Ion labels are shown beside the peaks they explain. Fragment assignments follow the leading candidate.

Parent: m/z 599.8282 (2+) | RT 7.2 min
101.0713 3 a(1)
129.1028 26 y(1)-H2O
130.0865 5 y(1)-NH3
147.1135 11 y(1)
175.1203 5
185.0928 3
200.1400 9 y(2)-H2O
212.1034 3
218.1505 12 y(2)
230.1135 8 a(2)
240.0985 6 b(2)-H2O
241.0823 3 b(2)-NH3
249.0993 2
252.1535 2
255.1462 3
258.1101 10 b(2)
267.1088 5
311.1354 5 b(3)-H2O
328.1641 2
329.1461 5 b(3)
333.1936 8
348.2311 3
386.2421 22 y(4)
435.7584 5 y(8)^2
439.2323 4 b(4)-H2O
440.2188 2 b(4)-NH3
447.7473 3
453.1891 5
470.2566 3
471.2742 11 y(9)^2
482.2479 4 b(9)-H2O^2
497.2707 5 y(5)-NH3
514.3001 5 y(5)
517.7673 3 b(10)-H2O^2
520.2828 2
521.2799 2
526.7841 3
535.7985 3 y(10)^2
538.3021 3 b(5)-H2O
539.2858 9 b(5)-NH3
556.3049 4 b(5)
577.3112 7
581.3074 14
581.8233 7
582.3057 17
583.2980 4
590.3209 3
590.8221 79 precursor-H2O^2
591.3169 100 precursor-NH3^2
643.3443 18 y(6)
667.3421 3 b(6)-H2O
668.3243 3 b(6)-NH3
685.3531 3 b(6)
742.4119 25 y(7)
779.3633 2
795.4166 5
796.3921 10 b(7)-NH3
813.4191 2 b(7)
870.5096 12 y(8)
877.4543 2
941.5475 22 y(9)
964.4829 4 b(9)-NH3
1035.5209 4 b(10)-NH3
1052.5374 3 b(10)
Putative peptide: QEAKVEQPAAK, 99%
Intensity explained: 80% | Bonds covered: 9 of 10 | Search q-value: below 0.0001 | Residues whose order the peaks leave open: P8-A9

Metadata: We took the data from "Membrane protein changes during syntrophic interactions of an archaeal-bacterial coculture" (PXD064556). Organisms in this study: Nitratidesulfovibrio vulgaris str. Hildenborough and Methanococcus maripaludis S2. Experimental condition: material: whole cells; medium: CCMA medium, anaerobic, 37 °C; time: stationary phase. The digesting enzyme was trypsin. The mass spectrometer used was Orbitrap Exploris 480, with HCD as the fragmentation method.